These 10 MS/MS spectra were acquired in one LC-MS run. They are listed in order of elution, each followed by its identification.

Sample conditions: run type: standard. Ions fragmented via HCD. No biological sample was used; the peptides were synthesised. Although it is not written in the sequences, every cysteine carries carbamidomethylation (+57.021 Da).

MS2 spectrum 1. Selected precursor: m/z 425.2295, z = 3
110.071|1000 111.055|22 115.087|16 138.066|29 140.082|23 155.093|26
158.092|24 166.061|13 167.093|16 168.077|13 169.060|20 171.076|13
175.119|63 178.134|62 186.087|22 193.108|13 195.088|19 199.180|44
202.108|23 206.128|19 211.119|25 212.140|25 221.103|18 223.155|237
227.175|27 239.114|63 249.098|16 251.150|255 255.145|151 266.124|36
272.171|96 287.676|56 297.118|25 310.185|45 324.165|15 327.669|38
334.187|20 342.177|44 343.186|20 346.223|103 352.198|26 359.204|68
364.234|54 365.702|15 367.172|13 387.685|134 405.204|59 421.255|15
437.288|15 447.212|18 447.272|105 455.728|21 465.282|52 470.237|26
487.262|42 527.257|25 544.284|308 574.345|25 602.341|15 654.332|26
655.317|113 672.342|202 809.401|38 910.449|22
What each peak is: Imm-H = 110.071 | y1-NH3 = 158.092 | y1 = 175.119 | internal QG = 186.087 | internal LL-CO = 199.180 | internal TH-CO = 211.119 | internal TH-H2O = 221.103 | a2 = 223.155 | internal LL = 227.175 | internal TH = 239.114 | b2 = 251.150 | y2-NH3 = 255.145 | internal HQ = 266.124 | y2 = 272.171 | y6-H2O(2+) = 327.669 | internal LTH-H2O = 334.187 | y3-NH3 = 342.177 | b3-H2O = 346.223 | internal LTH = 352.198 | y3 = 359.204 | b3 = 364.234 | b6(2+) = 365.702 | internal THQ = 367.172 | y7(2+) = 405.204 | a4 = 437.288 | y8-NH3(2+) = 447.212 | b4-H2O = 447.272 | y8(2+) = 455.728 | b4 = 465.282 | y4-NH3 = 470.237 | y4 = 487.262 | y5-NH3 = 527.257 | y5 = 544.284 | a5 = 574.345 | b5 = 602.341 | y6-H2O = 654.332 | y6-NH3 = 655.317 | y6 = 672.342 | y7 = 809.401 | y8 = 910.449
Top candidate: HLLTHQGQSPR (0.99)
Theoretical neutral mass: 1272.6687 Da
Matched intensity: 84%
Measured neutral mass: 1272.667 Da

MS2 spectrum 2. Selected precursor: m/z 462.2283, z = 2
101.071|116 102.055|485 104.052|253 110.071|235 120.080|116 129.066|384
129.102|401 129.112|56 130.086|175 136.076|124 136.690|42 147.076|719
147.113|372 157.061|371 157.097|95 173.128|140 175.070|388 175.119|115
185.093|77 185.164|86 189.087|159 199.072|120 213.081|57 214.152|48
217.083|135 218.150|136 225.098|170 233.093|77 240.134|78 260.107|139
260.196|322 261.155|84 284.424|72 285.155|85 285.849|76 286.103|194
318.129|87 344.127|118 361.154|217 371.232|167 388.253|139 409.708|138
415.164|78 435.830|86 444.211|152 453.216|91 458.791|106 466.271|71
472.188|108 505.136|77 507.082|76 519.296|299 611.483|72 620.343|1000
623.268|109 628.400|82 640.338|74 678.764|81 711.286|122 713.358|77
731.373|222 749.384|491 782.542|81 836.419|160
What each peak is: Imm-Q = 101.071 | Imm-E = 102.055 | Imm-M = 104.052 | y1-H2O = 129.102 | y1-NH3 = 130.086 | a2 = 147.076 | y1 = 147.113 | b2-H2O = 157.061 | b2 = 175.070 | internal SE-CO = 189.087 | internal SE-H2O = 199.072 | internal SE = 217.083 | internal TM = 233.093 | internal MQ = 260.107 | y2 = 260.196 | b3-H2O = 286.103 | internal SET = 318.129 | internal TMQ = 361.154 | y3-NH3 = 371.232 | y3 = 388.253 | y7-H2O(2+) = 409.708 | y4 = 519.296 | y5 = 620.343 | y6-H2O = 731.373 | y6 = 749.384 | y7 = 836.419
Top candidate: SSETMQLK (0.99)
Theoretical neutral mass: 922.4430 Da
Matched intensity: 65%
Measured neutral mass: 922.442 Da

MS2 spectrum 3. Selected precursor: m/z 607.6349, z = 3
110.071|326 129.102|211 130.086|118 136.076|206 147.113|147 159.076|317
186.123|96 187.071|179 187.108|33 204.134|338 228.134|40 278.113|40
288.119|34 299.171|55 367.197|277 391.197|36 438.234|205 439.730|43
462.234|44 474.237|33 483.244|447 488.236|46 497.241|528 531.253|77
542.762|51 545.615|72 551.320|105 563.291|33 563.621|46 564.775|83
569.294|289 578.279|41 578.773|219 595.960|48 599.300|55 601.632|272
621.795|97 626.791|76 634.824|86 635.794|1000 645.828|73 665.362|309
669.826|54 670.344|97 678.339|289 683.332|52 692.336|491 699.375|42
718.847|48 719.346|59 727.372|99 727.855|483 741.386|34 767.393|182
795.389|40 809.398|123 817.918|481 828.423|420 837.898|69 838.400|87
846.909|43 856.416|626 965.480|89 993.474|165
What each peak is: Imm-H = 110.071 | y1-H2O = 129.102 | y1-NH3 = 130.086 | Imm-Y = 136.076 | y1 = 147.113 | a2 = 159.076 | y2-H2O = 186.123 | b2 = 187.071 | y2-NH3 = 187.108 | y2 = 204.134 | internal NI = 228.134 | internal YN = 278.113 | b3 = 288.119 | internal NIA = 299.171 | y3 = 367.197 | internal YNI = 391.197 | y4 = 438.234 | internal YNIA = 462.234 | y8(2+) = 483.244 | b9-H2O(2+) = 488.236 | b9(2+) = 497.241 | b5 = 531.253 | y14(3+) = 545.615 | y5 = 551.320 | y15(3+) = 569.294 | b10(2+) = 578.773 | precursor-H2O(3+) = 601.632 | b11-H2O(2+) = 626.791 | b11(2+) = 635.794 | y11(2+) = 645.828 | y6 = 665.362 | b12-H2O(2+) = 683.332 | b12(2+) = 692.336 | a7 = 699.375 | b13-H2O(2+) = 718.847 | b13-NH3(2+) = 719.346 | b7 = 727.372 | b13(2+) = 727.855 | y13(2+) = 767.393 | y14(2+) = 817.918 | y7 = 828.423 | b15(2+) = 837.898 | b8-H2O = 838.400 | b8 = 856.416 | y8 = 965.480 | b9 = 993.474
Top candidate: DATSRPVEHYNIAYGK (0.99)
Theoretical neutral mass: 1819.8853 Da
Matched intensity: 88%
Measured neutral mass: 1819.883 Da

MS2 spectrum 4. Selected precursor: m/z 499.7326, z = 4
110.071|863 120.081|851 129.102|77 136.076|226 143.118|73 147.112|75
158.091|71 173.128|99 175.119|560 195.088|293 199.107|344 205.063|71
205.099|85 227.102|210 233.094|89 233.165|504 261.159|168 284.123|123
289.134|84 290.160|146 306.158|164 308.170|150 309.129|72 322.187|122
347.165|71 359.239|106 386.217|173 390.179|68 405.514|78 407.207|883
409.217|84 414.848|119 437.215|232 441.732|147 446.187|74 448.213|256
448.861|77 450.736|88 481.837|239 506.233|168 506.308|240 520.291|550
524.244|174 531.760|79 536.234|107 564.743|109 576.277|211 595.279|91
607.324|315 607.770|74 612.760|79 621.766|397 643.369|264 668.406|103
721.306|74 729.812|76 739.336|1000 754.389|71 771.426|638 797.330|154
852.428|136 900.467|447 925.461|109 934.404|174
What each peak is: Imm-H = 110.071 | Imm-F = 120.081 | y1-NH3 = 158.091 | y1 = 175.119 | b2 = 195.088 | internal TM-CO = 205.099 | internal TM = 233.094 | y2-NH3 = 289.134 | b3-H2O = 290.160 | y2 = 306.158 | b3 = 308.170 | internal HGN = 309.129 | y3-NH3 = 390.179 | y3 = 407.207 | a4 = 409.217 | b12(3+) = 414.848 | b4 = 437.215 | internal HHGN = 446.187 | b5-H2O = 506.233 | y4 = 520.291 | b5 = 524.244 | y9(2+) = 531.760 | b10(2+) = 536.234 | b11(2+) = 564.743 | b6 = 595.279 | y5 = 607.324 | b12-H2O(2+) = 612.760 | b12(2+) = 621.766 | b14-H2O(2+) = 729.812 | y6 = 754.389 | b8 = 797.330 | y8 = 925.461 | b9 = 934.404
Top candidate: HGLESASDHHGNFSITMR (0.99)
Theoretical neutral mass: 1994.9017 Da
Matched intensity: 54%
Measured neutral mass: 1994.901 Da

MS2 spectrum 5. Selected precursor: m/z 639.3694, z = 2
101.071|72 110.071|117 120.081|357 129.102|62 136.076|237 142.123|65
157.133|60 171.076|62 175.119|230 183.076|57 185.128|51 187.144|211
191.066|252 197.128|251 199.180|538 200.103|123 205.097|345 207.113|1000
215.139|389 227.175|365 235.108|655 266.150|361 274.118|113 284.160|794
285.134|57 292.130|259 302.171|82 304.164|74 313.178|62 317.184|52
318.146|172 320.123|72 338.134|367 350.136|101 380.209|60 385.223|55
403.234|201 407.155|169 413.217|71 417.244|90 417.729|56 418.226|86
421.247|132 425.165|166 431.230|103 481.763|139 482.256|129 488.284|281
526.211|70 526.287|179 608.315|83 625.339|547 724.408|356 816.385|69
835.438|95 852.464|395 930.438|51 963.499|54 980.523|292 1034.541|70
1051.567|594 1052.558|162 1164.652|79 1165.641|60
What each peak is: Imm-Q = 101.071 | Imm-H = 110.071 | y1 = 175.119 | a2 = 199.180 | b2 = 227.175 | y2 = 304.164 | y5(2+) = 313.178 | y3 = 417.244 | y7-H2O(2+) = 417.729 | y7-NH3(2+) = 418.226 | y8-H2O(2+) = 481.763 | y8-NH3(2+) = 482.256 | y4 = 488.284 | y9(2+) = 526.287 | y5-NH3 = 608.315 | y5 = 625.339 | y6 = 724.408 | y7-NH3 = 835.438 | y7 = 852.464 | y8-NH3 = 963.499 | y8 = 980.523 | y9-NH3 = 1034.541 | y9 = 1051.567 | y10 = 1164.652
Top candidate: ILAQQVHALER (0.99)
Theoretical neutral mass: 1276.7252 Da
Matched intensity: 38%
Measured neutral mass: 1276.724 Da

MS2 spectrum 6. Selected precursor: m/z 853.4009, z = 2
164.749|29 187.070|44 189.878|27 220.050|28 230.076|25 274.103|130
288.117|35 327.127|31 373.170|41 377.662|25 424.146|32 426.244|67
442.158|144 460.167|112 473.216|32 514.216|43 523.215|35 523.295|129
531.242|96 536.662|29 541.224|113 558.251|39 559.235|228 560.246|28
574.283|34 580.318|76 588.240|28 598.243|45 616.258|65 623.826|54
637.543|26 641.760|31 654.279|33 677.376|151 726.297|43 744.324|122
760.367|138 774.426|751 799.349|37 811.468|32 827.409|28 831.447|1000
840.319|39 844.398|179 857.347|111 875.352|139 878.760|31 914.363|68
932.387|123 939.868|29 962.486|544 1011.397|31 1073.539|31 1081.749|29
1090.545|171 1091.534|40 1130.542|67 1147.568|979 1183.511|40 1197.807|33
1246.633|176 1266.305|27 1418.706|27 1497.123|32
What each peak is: b2 = 187.070 | internal TGD = 274.103 | b3 = 288.117 | b4-H2O = 327.127 | internal TGDV = 373.170 | y4 = 426.244 | b5-H2O = 442.158 | b5 = 460.167 | y5 = 523.295 | a6 = 531.242 | b6-H2O = 541.224 | b6 = 559.235 | y12(2+) = 574.283 | y6 = 580.318 | b7-H2O = 598.243 | b7 = 616.258 | y13(2+) = 623.826 | y7 = 677.376 | b8-H2O = 726.297 | b8 = 744.324 | y16(2+) = 760.367 | y8 = 774.426 | y9 = 831.447 | precursor-H2O(2+) = 844.398 | b9-H2O = 857.347 | b9 = 875.352 | b10-H2O = 914.363 | b10 = 932.387 | y10 = 962.486 | y11-NH3 = 1073.539 | y11 = 1090.545 | y12-NH3 = 1130.542 | y12 = 1147.568 | b13 = 1183.511 | y13 = 1246.633 | y15 = 1418.706
Top candidate: GETGDVGQMGPPGPPGPR (0.99)
Theoretical neutral mass: 1704.7890 Da
Matched intensity: 88%
Measured neutral mass: 1704.787 Da

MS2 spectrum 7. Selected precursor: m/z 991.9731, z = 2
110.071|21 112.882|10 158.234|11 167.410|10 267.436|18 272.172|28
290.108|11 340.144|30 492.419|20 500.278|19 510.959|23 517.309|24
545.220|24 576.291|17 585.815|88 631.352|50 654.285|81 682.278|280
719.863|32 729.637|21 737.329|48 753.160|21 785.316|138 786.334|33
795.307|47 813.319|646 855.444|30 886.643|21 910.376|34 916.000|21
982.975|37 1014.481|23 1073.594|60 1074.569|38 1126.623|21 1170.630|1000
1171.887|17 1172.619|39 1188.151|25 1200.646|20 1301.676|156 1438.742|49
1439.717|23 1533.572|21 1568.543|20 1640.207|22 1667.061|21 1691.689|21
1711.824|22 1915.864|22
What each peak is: Imm-H = 110.071 | y2 = 272.172 | internal AHM = 340.144 | b6 = 545.220 | y10(2+) = 585.815 | y5 = 631.352 | a7 = 654.285 | b7 = 682.278 | y12(2+) = 719.863 | b8-H2O = 795.307 | b8 = 813.319 | y15(2+) = 855.444 | b9 = 910.376 | precursor-H2O(2+) = 982.975 | y9 = 1073.594 | y10 = 1170.630 | y11 = 1301.676 | y12 = 1438.742
Top candidate: GSEAEAHMPPPFTPYVPR (0.90)
Theoretical neutral mass: 1981.9356 Da
Matched intensity: 77%
Measured neutral mass: 1981.932 Da

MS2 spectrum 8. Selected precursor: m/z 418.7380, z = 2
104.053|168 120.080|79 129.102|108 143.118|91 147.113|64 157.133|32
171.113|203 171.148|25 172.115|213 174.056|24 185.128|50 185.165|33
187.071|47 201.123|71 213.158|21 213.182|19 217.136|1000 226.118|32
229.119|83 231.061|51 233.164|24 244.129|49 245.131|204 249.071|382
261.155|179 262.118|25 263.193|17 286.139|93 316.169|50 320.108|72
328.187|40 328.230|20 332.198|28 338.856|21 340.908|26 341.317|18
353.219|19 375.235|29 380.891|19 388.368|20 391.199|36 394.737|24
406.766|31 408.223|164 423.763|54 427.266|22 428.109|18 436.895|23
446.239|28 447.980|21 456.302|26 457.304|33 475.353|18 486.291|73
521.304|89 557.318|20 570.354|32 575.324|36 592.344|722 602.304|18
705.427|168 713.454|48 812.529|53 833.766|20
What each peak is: Imm-M = 104.053 | Imm-F = 120.080 | y1-H2O = 129.102 | y1 = 147.113 | internal IA-CO = 157.133 | internal IA = 185.128 | a2 = 217.136 | y2-NH3 = 244.129 | b2 = 245.131 | y2 = 261.155 | internal FN = 262.118 | b3 = 316.169 | internal ALF = 332.198 | y6(2+) = 353.219 | y3-NH3 = 391.199 | y3 = 408.223 | internal ALFN = 446.239 | y4 = 521.304 | y5-NH3 = 575.324 | y5 = 592.344 | y6 = 705.427
Top candidate: MIALFNK (0.99)
Theoretical neutral mass: 835.4626 Da
Matched intensity: 60%
Measured neutral mass: 835.461 Da

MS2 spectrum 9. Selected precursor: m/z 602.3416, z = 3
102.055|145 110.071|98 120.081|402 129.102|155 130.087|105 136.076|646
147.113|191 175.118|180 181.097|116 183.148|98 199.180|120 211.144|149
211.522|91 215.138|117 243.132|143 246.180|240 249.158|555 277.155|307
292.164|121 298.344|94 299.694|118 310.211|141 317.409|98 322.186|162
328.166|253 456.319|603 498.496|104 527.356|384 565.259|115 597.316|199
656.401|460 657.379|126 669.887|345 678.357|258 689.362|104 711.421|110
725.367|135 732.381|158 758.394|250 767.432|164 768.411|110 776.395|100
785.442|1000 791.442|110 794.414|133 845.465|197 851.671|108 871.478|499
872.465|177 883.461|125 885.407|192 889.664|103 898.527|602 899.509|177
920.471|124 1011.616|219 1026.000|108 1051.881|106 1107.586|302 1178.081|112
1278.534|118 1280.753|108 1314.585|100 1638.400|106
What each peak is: Imm-E = 102.055 | Imm-F = 120.081 | y1-H2O = 129.102 | y1-NH3 = 130.087 | Imm-Y = 136.076 | y1 = 147.113 | internal PI-CO = 183.148 | internal PI = 211.144 | internal LE-CO = 215.138 | internal LE = 243.132 | y2 = 246.180 | a2 = 249.158 | b2 = 277.155 | internal PIV = 310.211 | y4 = 456.319 | y5 = 527.356 | y6 = 656.401 | y12-H2O(2+) = 669.887 | y7-H2O = 767.432 | y7-NH3 = 768.411 | b7-H2O = 776.395 | y7 = 785.442 | b7 = 794.414 | y8 = 898.527 | y9 = 1011.616
Top candidate: YLATTPFLLEEAPIVK (0.99)
Theoretical neutral mass: 1804.0022 Da
Matched intensity: 56%
Measured neutral mass: 1804.003 Da

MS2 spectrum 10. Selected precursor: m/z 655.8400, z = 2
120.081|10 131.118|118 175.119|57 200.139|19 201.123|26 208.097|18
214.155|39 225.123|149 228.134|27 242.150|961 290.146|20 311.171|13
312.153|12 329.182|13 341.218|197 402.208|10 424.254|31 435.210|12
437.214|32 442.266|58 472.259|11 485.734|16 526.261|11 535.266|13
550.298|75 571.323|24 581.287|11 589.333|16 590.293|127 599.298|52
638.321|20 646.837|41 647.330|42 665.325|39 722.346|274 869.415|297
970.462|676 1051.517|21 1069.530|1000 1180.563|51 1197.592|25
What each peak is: Imm-F = 120.081 | y1 = 175.119 | internal QV-CO = 200.139 | internal VT = 201.123 | a2 = 214.155 | b2-NH3 = 225.123 | internal QV = 228.134 | b2 = 242.150 | y2 = 290.146 | internal QVT-H2O = 311.171 | internal QVT = 329.182 | b3 = 341.218 | b4-H2O = 424.254 | y7(2+) = 435.210 | y3 = 437.214 | b4 = 442.266 | y8(2+) = 485.734 | y9-H2O(2+) = 526.261 | y9(2+) = 535.266 | y4 = 550.298 | b5-H2O = 571.323 | b5 = 589.333 | y10-H2O(2+) = 590.293 | y10(2+) = 599.298 | precursor-H2O(2+) = 646.837 | precursor-NH3(2+) = 647.330 | y5 = 665.325 | y6 = 722.346 | y7 = 869.415 | y8 = 970.462 | y9-H2O = 1051.517 | y9 = 1069.530 | y10-NH3 = 1180.563 | y10 = 1197.592
Top candidate: IQVTFGDLFDR (0.99)
Theoretical neutral mass: 1309.6667 Da
Matched intensity: 96%
Measured neutral mass: 1309.665 Da